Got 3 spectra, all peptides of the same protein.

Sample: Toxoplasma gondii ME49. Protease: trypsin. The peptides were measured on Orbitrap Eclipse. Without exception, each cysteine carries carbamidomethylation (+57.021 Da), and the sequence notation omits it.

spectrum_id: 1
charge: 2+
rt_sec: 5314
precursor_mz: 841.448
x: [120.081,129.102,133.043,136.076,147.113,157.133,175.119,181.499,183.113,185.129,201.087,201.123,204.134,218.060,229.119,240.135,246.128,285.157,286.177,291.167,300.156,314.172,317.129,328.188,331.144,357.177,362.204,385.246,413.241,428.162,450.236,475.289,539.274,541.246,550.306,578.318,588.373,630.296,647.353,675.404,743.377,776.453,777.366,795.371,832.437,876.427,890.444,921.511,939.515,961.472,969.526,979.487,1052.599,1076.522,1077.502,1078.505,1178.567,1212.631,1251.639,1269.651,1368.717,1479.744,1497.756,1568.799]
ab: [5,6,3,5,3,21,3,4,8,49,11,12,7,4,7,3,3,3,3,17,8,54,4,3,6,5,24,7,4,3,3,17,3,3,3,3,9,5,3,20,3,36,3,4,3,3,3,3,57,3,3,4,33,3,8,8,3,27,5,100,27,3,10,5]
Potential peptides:
#1 IAEVGCLYTSLLASGK [near certain]
Interpreted peaks: 147.11 = y1 | 204.13 = y2 | 291.17 = y3 | 362.20 = y4 | 475.29 = y5 | 588.37 = y6 | 675.40 = y7 | 776.45 = y8 | 939.52 = y9 | 1052.60 = y10 | 1212.63 = y11 | 1269.65 = y12 | 1368.72 = y13 | 1497.76 = y14 | 1568.80 = y15 | 185.13 = b2 | 314.17 = b3 | 413.24 = b4 | 630.30 = b6 | 743.38 = b7 | 129.10 = y1-H2O | 921.51 = y9-H2O | 1251.64 = y12-H2O | 1479.74 = y14-H2O | 157.13 = a2 | 286.18 = a3 | 385.25 = a4 | 832.44 = prec-H2O++ | 183.11 = internal-SL-H2O | 201.09 = internal-AE | 201.12 = internal-SL | 218.06 = internal-GC | 229.12 = internal-EV | 300.16 = internal-AEV | 317.13 = internal-VGC | 331.14 = internal-GCL | 357.18 = internal-AEVG | 133.04 = imm. C(cam) | 136.08 = imm. Y

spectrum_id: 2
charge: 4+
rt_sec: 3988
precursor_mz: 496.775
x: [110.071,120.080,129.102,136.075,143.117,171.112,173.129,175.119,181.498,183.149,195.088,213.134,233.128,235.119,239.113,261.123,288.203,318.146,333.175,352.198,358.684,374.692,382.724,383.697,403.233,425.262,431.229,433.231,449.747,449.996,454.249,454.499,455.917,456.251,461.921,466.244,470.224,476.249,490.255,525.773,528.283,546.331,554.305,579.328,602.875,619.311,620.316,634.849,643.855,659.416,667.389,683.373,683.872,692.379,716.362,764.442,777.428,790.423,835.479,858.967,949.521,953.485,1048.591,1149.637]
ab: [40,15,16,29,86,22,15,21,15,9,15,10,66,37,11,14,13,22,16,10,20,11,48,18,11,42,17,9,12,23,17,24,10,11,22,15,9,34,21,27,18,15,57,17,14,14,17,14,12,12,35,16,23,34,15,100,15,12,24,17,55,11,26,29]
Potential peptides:
#1 AVPYGLPHTVNAPLEHLR [near certain]
Interpreted peaks: 175.12 = y1 | 288.20 = y2 | 425.26 = y3 | 213.13 = y3++ | 554.31 = y4 | 667.39 = y5 | 764.44 = y6 | 382.72 = y6++ | 835.48 = y7 | 949.52 = y8 | 1048.59 = y9 | 1149.64 = y10 | 643.86 = y11++ | 692.38 = y12++ | 461.92 = y12+++ | 777.43 = y14++ | 858.97 = y15++ | 454.25 = y16++++ | 171.11 = b2 | 431.23 = b4 | 634.85 = y11-H2O++ | 683.37 = y12-H2O++ | 683.87 = y12-NH3++ | 143.12 = a2 | 403.23 = a4 | 233.13 = internal-PY-CO | 235.12 = internal-PH | 239.11 = internal-HT | 261.12 = internal-PY | 318.15 = internal-PYG | 528.28 = internal-PYGLP | 620.32 = internal-PHTVNA | 110.07 = imm. H | 136.08 = imm. Y | 454.50 = y16++++ M+1

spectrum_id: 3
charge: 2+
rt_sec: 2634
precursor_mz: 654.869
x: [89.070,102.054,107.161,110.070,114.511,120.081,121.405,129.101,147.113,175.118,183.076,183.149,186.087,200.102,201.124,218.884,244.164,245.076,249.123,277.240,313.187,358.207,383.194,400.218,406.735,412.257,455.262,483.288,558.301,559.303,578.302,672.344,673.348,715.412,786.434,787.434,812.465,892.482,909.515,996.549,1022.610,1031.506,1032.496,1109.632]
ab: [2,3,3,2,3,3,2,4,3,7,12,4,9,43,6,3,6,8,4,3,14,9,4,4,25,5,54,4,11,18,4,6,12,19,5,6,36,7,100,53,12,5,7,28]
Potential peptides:
#1 AQLSPPPASVVSR [near certain]
Interpreted peaks: 175.12 = y1 | 715.41 = y7 | 358.21 = y7++ | 812.47 = y8 | 406.74 = y8++ | 909.52 = y9 | 455.26 = y9++ | 996.55 = y10 | 1109.63 = y11 | 200.10 = b2 | 313.19 = b3 | 400.22 = b4 | 892.48 = y9-NH3 | 183.08 = b2-NH3 | 383.19 = b4-NH3 | 201.12 = internal-LS

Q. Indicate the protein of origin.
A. Transmembrane protein (TGME49_213910, S8FC61).

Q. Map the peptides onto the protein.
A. AQLSPPPASVVSR (25-37), IAEVGCLYTSLLASGK (280-295), AVPYGLPHTVNAPLEHLR (302-319).

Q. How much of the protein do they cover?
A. 47 of the 403 residues, or 12%.